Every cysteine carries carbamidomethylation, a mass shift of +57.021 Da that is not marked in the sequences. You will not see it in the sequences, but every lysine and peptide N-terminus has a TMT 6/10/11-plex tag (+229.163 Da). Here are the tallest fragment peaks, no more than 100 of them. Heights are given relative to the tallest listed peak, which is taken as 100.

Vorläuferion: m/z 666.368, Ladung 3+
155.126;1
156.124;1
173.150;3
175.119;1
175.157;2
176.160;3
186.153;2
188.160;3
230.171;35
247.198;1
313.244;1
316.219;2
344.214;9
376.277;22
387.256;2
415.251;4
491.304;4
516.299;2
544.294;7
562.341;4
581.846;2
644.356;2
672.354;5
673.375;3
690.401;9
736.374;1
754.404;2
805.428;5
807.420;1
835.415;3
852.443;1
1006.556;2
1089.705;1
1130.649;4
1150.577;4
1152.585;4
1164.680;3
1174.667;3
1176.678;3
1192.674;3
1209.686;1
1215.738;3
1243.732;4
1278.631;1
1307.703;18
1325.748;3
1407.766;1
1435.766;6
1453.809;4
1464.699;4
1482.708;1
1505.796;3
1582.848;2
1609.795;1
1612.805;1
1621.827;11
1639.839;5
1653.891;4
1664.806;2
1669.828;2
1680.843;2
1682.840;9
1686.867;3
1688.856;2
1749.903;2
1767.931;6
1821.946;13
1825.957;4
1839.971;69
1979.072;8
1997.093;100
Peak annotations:
376.277	y1
491.304	y2
562.341	y3
690.401	y4
805.428	y5
581.846	y6^2
1325.748	y7
1453.809	y8
1582.848	y9
1653.891	y10
344.214	b1
415.251	b2
544.294	b3
672.354	b4
835.415	b5
1192.674	b6
1307.703	b7
1435.766	b8
1621.827	b10
673.375	y4-17
1174.667	b6-18
316.219	a1
387.256	a2
516.299	a3
644.356	a4
807.420	a5
1164.680	a6
1407.766	a8
1997.093	prec
230.171	intact tag
Candidate peptides: {"NAEQYKDQADK": 0.99}
Mods: only the fixed ones
Calculated mass: 1996.0834 Da
Share of listed intensity explained: 60%
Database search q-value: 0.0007
Protein match: Myosin-9 (MYH9, P35579)
Protein positions: 1857-1867
Species: Homo sapiens

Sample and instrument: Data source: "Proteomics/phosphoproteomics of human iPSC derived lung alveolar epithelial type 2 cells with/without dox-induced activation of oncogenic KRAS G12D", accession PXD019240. Source organism: Homo sapiens. Human iPSC-derived alveolar epithelial type 2 cells (iAEC2s) engineered with a doxycycline-inducible oncogenic KRAS G12D cassette were used to model the earliest events of lung adenocarcinoma initiation. Dox-exposed and vehicle-exposed cells were compared by TMT-labelled deep proteomics and phosphoproteomics; all eight samples were pooled in one TMT set, so every run holds both conditions. Sample conditions: strain: iPSC line with NKX2-1 GFP and SFTPC tdTomato reporters; material: iPSC-derived alveolar epithelial type 2 cells; genotype: doxycycline-inducible KRAS G12D in AAVS1; extract: whole proteome; tmt mix: doxycycline vs vehicle. enzyme=trypsin. These spectra were measured on Q Exactive HF-X. Multiply charged fragments may be listed at their singly charged m/z, since the data were charge-deconvoluted.